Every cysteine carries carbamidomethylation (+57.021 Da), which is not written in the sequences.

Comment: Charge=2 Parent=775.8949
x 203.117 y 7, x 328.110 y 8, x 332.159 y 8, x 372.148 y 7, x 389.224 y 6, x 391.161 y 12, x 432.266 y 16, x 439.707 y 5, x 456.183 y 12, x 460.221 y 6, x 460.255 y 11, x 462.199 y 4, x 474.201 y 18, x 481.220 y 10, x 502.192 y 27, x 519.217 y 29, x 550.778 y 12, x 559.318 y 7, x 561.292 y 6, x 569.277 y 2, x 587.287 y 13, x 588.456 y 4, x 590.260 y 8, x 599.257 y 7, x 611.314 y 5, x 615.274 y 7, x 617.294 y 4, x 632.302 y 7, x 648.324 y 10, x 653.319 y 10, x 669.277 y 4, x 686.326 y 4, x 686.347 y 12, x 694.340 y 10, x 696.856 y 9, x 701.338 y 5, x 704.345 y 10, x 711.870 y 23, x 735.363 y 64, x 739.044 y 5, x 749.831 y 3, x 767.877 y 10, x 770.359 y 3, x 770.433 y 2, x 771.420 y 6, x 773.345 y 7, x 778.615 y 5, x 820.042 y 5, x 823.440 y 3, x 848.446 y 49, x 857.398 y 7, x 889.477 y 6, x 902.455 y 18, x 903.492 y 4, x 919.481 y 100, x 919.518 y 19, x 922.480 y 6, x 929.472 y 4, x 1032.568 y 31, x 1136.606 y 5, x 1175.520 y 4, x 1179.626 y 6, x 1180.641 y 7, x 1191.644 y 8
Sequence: GAENFIALSSEEKR
Estimated confidence: high, 99%
Monoisotopic mass: 1549.7736 Da | Precursor mass error: +1.0 ppm | Cleavages seen: 8 of 13 | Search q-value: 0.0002 | Observed mass: 1549.775 Da
Peak identities: y4 = 561.292, y5 +S = 648.324, y6 +S = 735.363, y7 +L = 848.446, y8 +A = 919.481, y8++ = 460.255, y9 +I = 1032.568, y10 +F = 1179.626, y12++ +EN = 711.870, b4 = 372.148, b5 +F = 519.217, b6 +I = 632.302, y8-NH3 = 902.455, b5-NH3 = 502.192, b6-NH3 = 615.274, b7-NH3 = 686.326, internal ENF = 391.161, internal AENF = 462.199

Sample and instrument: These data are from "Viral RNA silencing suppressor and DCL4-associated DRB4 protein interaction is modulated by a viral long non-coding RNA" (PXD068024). Sample source (organism): Nicotiana benthamiana. Conditions of this sample: material: leaf; treatment: TurboID-EYFP-p14 (bait); extract: streptavidin enrichment of biotinylated proteins; dose: 200 µM biotin; time: 40 h post-infiltration plus 6 h biotin; method: timsTOF Pro 2, DDA. Protease used: trypsin.